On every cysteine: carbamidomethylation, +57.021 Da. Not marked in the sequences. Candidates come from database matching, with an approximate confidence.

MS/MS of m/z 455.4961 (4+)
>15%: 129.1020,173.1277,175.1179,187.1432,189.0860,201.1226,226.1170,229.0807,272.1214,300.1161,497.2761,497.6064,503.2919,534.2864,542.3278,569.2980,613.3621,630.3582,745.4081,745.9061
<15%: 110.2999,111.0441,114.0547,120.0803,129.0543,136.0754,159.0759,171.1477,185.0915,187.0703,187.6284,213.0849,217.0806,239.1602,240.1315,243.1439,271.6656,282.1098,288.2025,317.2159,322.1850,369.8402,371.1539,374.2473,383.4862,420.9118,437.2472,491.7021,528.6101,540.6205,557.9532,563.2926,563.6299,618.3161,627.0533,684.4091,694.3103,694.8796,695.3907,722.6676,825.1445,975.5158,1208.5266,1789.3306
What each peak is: 175.1179 = y1 +R, 374.2473 = y3 +AK, 187.6284 = y3++, 503.2919 = y4 +E, 618.3161 = y5 +D, 975.5158 = y8 +PFI, 630.3582 = y10++ +KR, 694.8796 = y11++ +E, 745.4081 = y12++ +T, 497.2761 = y12+++, 569.2980 = y14+++ +SE, 201.1226 = b2 +LS, 243.1439 = y4-H2O++, 173.1277 = a2, 120.0803 = immonium F, 497.6064 = y12+++ 13C, 745.9061 = y12++ 13C
Match: LSETEKRPFIDEAKR (99%)
PTMs: none; Calculated mass: 1817.9636 Da; Backbone bonds with an ion: 10 of 14; From protein: Transcription factor SOX-2 (SOX2, P48431); Residues whose order the peaks leave open: K6-R7, P8-I10, A13-K14

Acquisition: The sample was taken from Homo sapiens. These are HCD spectra.